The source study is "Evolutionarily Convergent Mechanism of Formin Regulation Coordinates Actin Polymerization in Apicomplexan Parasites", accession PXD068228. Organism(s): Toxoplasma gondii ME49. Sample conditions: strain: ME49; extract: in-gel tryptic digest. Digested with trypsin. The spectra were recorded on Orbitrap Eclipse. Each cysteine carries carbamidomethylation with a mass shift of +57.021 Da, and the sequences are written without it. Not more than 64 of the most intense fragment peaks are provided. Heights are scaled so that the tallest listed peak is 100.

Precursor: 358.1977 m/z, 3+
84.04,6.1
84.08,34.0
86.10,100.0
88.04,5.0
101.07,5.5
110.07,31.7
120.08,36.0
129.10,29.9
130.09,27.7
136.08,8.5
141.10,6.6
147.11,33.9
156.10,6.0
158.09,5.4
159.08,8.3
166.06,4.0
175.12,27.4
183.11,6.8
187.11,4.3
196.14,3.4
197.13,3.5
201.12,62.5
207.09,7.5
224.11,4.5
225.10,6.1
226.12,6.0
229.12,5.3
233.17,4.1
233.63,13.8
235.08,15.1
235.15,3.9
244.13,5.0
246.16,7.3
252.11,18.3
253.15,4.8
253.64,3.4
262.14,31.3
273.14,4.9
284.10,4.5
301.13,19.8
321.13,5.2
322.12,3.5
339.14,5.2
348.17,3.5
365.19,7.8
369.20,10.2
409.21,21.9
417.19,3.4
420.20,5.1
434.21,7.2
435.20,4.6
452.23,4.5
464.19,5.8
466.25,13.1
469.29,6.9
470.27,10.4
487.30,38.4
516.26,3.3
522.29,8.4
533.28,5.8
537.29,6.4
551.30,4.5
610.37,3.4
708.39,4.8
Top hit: LNHSVLFDK
Reliability: 99%
PTMs: none
Formula: C49H77N13O14
Precursor error: -0.0 ppm
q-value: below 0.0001
Protein match: 40S ribosomal protein S25 (RPS25, S8GAY1)
Organism: Toxoplasma gondii
Observed mass: 1071.571 Da
Assigned peaks: Imm-L/I (86.10), Imm-F (120.08), Imm-K-NH3 (84.08), y1+ (147.11), Imm-H (110.07), y2+ (262.14), y1-H2O+ (129.10), y1-NH3+ (130.09), y3+ (409.21), int. NH (252.11), y4+ (522.29), b3+ (365.19), int. HS-H2O (207.09), b4-H2O+ (434.21), int. HS (225.10), b5-H2O+ (533.28), int. NHS (339.14), int. NHS-H2O (321.13), y2-H2O+ (244.13), Imm-D (88.04), y6+ (708.39), b4-NH3+ (435.20), b4+ (452.23), b5+ (551.30), int. NH-CO (224.11), int. SV (187.11), b3-NH3+ (348.17)
Probably mixed in: YHYTVIDAPGHR (4+, m/z 357.93): y1+ (175.12), b2+ (301.13), y3+ (369.20), b3+ (464.19), y4+ (466.25), y5+ (537.29)